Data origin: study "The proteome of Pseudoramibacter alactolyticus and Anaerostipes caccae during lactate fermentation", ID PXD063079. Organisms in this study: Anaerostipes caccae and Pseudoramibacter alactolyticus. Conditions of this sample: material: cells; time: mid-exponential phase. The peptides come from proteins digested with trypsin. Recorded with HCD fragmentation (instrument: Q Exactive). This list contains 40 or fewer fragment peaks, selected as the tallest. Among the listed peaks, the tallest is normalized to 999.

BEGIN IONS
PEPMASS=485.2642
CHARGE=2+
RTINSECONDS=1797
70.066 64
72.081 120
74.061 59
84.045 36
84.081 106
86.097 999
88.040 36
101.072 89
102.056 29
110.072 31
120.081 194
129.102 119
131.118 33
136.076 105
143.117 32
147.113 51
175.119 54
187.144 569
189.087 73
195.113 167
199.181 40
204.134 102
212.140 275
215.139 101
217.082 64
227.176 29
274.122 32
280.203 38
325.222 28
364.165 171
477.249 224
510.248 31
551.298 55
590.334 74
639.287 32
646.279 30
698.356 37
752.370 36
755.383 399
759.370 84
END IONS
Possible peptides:
  TLGFYNVR	firm
PTMs: none | Error: +6.1 ppm | Share of listed intensity explained: 56% | Source protein: TIGR00268 family protein (ANACAC_01940, B0MEE5) | Position in protein: 209-216 | Neutral mass: 968.514 Da | Stretches of unproven order: T1-L2, Y5-V7
Explained peaks: imm. L/I = 86.10 | a2 = 187.14 | y6 = 755.38 | imm. F = 120.08 | imm. V = 72.08 | imm. Y = 136.08 | b2 = 215.14 | a1 = 74.06 | y4 = 551.30 | y1 = 175.12 | y5 = 698.36